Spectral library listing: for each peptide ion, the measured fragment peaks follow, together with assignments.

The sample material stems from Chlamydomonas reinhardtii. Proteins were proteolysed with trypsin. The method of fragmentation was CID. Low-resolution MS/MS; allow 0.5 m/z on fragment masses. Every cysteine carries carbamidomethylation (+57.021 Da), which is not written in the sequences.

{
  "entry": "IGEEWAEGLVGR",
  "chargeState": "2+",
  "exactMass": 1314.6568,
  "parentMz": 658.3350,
  "data": [[815.12, 100], [809.40, 54], [772.61, 39], [611.76, 34], [607.25, 31], [640.29, 27], [701.51, 26, "y7"], [630.49, 20, "y6"], [887.49, 18, "y8"], [501.55, 18, "y5"], [739.04, 17], [771.88, 16], [803.64, 14], [682.58, 14], [641.39, 13], [620.21, 12], [767.83, 12], [738.33, 12], [602.76, 11], [803.00, 10], [615.46, 10, "b5"], [626.72, 8], [888.41, 8, "y8 iso1"], [648.64, 8], [608.56, 8], [873.37, 8], [702.51, 7, "y7 iso1"], [849.58, 7], [649.32, 7], [1084.50, 7, "b10"], [860.59, 6], [719.57, 6], [1016.50, 6, "y9"], [767.01, 6], [502.51, 6, "y5 iso1"], [631.56, 6, "y6 iso1"], [797.42, 6, "b7-H2O"], [331.43, 6, "y3"], [816.38, 6], [766.37, 5]]
}
Confidence: almost certain

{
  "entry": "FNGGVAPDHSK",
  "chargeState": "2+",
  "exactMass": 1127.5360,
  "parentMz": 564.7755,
  "data": [[546.95, 100], [555.60, 37, "precursor-H2O^2+"], [545.92, 30, "b6"], [556.31, 23], [583.02, 20, "y5"], [654.35, 16, "y6"], [545.00, 16], [528.88, 14, "b6-NH3"], [867.48, 12, "y9"], [554.46, 11], [547.80, 11], [474.93, 9, "b5"], [468.82, 9], [520.01, 7], [655.27, 7, "y6 iso1"], [544.05, 7], [473.87, 6], [429.96, 6], [458.11, 6, "b5-NH3"], [475.97, 6], [476.93, 6], [538.41, 5], [519.08, 5], [430.73, 5], [520.93, 4], [527.94, 4, "b6-H2O"], [467.86, 4], [584.25, 4], [491.82, 4], [491.15, 4, "y10^2+"], [472.74, 3], [434.32, 3], [466.99, 3], [496.60, 3], [262.18, 3], [515.78, 3], [810.43, 3], [581.76, 2], [457.23, 2], [502.86, 2]]
}
Confidence: almost certain

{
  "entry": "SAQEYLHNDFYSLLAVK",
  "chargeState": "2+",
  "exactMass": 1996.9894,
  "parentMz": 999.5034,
  "data": [[1306.78, 100, "y11"], [1169.75, 57, "y10"], [1307.79, 56, "y11 iso1"], [1419.83, 43, "y12"], [1170.75, 25, "y10 iso1"], [1420.81, 23, "y12 iso1"], [1681.81, 22, "b14"], [829.59, 22, "b7"], [940.72, 20, "y8"], [1752.84, 20, "b15"], [776.27, 20], [1205.62, 19, "b10"], [1368.70, 18, "b11"], [1058.63, 18, "b9"], [911.94, 18], [1055.72, 17, "y9"], [719.47, 17], [981.74, 17], [1682.79, 16, "b14 iso1"], [943.54, 14, "b8"], [1568.74, 14, "b13"], [792.18, 13, "y13^2+"], [1582.83, 13, "y13"], [1753.83, 13, "b15 iso1"], [1437.67, 13, "b12-H2O"], [728.68, 12, "b12^2+"], [654.16, 12, "y11^2+"], [941.80, 11, "y8 iso1"], [856.78, 11, "y14^2+"], [877.33, 11], [1160.69, 10], [710.55, 10, "y12^2+"], [720.15, 10], [920.92, 10, "y15^2+"], [811.60, 10, "b7-H2O"], [630.58, 10, "y6"], [1550.71, 10, "b13-H2O"], [1369.66, 9, "b11 iso1"], [1851.90, 9, "b16"], [938.74, 9]]
}
Confidence: almost certain

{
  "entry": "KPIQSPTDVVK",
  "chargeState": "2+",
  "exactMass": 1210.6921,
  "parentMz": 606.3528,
  "data": [[597.55, 100, "precursor-H2O^2+"], [568.52, 82], [588.92, 37], [803.57, 29], [598.40, 29], [579.91, 29], [542.48, 25, "y10^2+"], [590.00, 18], [867.53, 17, "b8"], [1065.58, 16, "b10"], [588.14, 14], [1083.61, 13, "y10"], [966.53, 12, "b9"], [986.51, 12, "y9"], [745.49, 11, "y7"], [595.36, 10], [554.86, 10], [873.42, 10, "y8"], [580.77, 10], [345.21, 9, "y3"], [596.59, 9], [574.26, 9], [1066.60, 9], [739.57, 9], [584.30, 9], [570.94, 8], [594.47, 8], [1084.61, 7, "y10 iso1"], [967.54, 7, "b9 iso1"], [562.30, 7], [868.52, 6, "b8 iso1"], [591.23, 6], [851.76, 6], [856.46, 6, "y8-NH3"], [804.48, 6], [575.89, 6], [593.33, 6], [579.17, 6], [987.51, 6, "y9 iso1"], [586.14, 5]]
}
Confidence: almost certain